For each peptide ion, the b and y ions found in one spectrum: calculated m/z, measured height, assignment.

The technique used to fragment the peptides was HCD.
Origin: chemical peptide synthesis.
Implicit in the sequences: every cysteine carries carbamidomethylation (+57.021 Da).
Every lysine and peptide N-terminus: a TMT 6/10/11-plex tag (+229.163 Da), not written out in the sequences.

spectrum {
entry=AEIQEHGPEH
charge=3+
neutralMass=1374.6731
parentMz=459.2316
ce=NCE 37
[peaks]
- 156.077 -> 85 = y1+
- 285.119 -> 5 = y2+
- 288.630 -> 12 = y5++
- 301.207 -> 18 = b1+
- 382.172 -> 16 = y3+
- 430.250 -> 100 = b2+
- 439.194 -> 44 = y4+
- 469.251 -> 12 = b6++
- 497.761 -> 16 = b7++
- 543.334 -> 56 = b3+
- 546.288 -> 6 = b8++
- 576.253 -> 13 = y5+
- 610.809 -> 9 = b9++
- 671.393 -> 43 = b4+
- 705.295 -> 3 = y6+
- 800.435 -> 43 = b5+
- 994.516 -> 2 = b7+
}

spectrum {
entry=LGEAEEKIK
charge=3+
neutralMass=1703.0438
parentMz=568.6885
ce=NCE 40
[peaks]
- 343.254 -> 48 = b1+
- 376.276 -> 100 = y1+
- 400.276 -> 20 = b2+
- 423.812 -> 33 = y3++
- 488.334 -> 32 = y4++
- 489.360 -> 41 = y2+
- 529.318 -> 51 = b3+
- 552.855 -> 11 = y5++
- 588.374 -> 38 = y6++
- 600.355 -> 22 = b4+
- 608.353 -> 33 = b7++
- 652.895 -> 12 = y7++
- 664.895 -> 16 = b8++
- 681.406 -> 85 = y8++
- 729.398 -> 35 = b5+
- 846.618 -> 6 = y3+
- 858.441 -> 31 = b6+
- 975.660 -> 8 = y4+
- 1104.703 -> 5 = y5+
- 1361.804 -> 6 = y8+
}

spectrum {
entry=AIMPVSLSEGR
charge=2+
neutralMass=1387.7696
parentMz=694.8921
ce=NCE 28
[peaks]
- 175.119 -> 19 = y1+
- 232.140 -> 91 = y2+
- 301.207 -> 74 = b1+
- 361.183 -> 4 = y3+
- 414.291 -> 79 = b2+
- 422.730 -> 3 = y8++
- 448.215 -> 5 = y4+
- 545.332 -> 100 = b3+
- 561.299 -> 5 = y5+
- 648.331 -> 8 = y6+
- 741.453 -> 20 = b5+
- 747.400 -> 5 = y7+
- 828.485 -> 14 = b6+
- 844.452 -> 68 = y8+
- 941.569 -> 10 = b7+
- 975.493 -> 41 = y9+
- 1028.601 -> 8 = b8+
- 1088.577 -> 34 = y10+
- 1157.644 -> 28 = b9+
- 1214.665 -> 10 = b10+
}

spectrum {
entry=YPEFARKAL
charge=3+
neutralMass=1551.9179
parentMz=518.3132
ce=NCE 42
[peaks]
- 132.102 -> 7 = y1+
- 203.139 -> 4 = y2+
- 358.753 -> 3 = y4++
- 393.234 -> 100 = b1+
- 467.805 -> 33 = y6++
- 490.286 -> 5 = b2+
- 497.271 -> 7 = b6++
- 532.327 -> 2 = y7++
- 560.397 -> 24 = y3+
- 580.853 -> 62 = y8++
- 619.329 -> 65 = b3+
- 766.397 -> 16 = b4+
- 787.535 -> 1 = y5+
- 837.434 -> 5 = b5+
- 934.604 -> 2 = y6+
- 993.536 -> 3 = b6+
- 1063.646 -> 1 = y7+
- 1160.699 -> 7 = y8+
}

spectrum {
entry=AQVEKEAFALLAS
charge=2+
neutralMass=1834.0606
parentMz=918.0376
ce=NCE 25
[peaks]
- 301.207 -> 2 = b1+
- 429.266 -> 1 = b2+
- 528.334 -> 1 = b3+
- 572.342 -> 4 = b6++
- 607.861 -> 4 = b7++
- 657.377 -> 2 = b4+
- 681.395 -> 10 = b8++
- 716.914 -> 26 = b9++
- 773.456 -> 69 = b10++
- 829.998 -> 100 = b11++
- 865.516 -> 90 = b12++
}

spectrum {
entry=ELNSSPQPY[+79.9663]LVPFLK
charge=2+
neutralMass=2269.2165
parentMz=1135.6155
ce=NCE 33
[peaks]
- 359.213 -> 12 = b1+
- 376.276 -> 27 = y1+
- 472.297 -> 11 = b2+
- 489.360 -> 13 = y2+
- 586.340 -> 16 = b3+
- 636.428 -> 2 = y3+
- 643.362 -> 4 = y8++
- 673.372 -> 16 = b4+
- 733.481 -> 100 = y4+
- 755.917 -> 3 = y10++
- 760.404 -> 42 = b5+
- 832.549 -> 9 = y5+
- 857.457 -> 2 = b6+
- 945.633 -> 4 = y6+
- 985.515 -> 36 = b7+
- 1285.716 -> 20 = y8+
- 1325.598 -> 2 = b9+
- 1438.682 -> 4 = b10+
- 1510.827 -> 11 = y10+
- 1537.750 -> 13 = b11+
- 1597.859 -> 1 = y11+
- 1684.891 -> 1 = y12+
}